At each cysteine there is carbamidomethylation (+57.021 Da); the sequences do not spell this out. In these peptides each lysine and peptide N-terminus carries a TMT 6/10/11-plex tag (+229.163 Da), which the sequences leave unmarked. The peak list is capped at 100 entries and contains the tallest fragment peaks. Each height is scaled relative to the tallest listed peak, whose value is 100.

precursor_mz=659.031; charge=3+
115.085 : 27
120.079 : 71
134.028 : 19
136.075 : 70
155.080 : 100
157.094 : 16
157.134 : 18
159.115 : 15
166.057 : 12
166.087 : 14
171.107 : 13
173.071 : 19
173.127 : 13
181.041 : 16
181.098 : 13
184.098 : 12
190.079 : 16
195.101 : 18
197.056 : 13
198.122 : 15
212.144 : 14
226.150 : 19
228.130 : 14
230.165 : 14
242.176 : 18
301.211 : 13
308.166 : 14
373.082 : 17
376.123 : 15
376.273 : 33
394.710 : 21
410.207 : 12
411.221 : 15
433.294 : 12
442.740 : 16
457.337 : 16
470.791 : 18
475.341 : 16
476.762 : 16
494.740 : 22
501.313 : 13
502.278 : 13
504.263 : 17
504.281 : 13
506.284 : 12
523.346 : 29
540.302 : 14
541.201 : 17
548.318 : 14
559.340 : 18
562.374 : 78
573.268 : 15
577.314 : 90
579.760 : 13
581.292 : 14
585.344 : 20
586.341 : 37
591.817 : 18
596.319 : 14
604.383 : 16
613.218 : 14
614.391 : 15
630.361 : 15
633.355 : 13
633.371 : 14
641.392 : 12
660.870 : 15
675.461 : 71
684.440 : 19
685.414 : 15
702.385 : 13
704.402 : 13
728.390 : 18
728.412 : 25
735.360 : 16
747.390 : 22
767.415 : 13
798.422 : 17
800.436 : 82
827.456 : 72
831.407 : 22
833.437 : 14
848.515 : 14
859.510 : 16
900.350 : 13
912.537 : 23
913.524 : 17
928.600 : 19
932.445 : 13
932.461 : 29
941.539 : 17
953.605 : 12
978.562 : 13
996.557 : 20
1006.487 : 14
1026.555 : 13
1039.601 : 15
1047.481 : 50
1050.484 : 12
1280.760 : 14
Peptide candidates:
1. EFAPEEDPGVLSVK (almost certain, 99%)
Chemical formula: C84[13C]8H145N17[15N]2O28 | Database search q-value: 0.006
Labelled peaks:
y1	376.27
y2	475.34
y3	562.37
y4	675.46
y7	928.60
b2	506.28
b3	577.31
b6	932.46
b7	1047.48
y13-NH3^2	800.44
imm(F)	120.08

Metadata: The sample: organism: Haematococcus pluvialis; material: extracellular vesicles from culture medium; treatment: high light (350 µmol/m2/s) and sodium acetate (45 mM) stress; extract: exosome protein extraction kit, tryptic peptides; method: TMT labelling, HPLC fractionation, LC-MS/MS. Digestion enzyme: trypsin.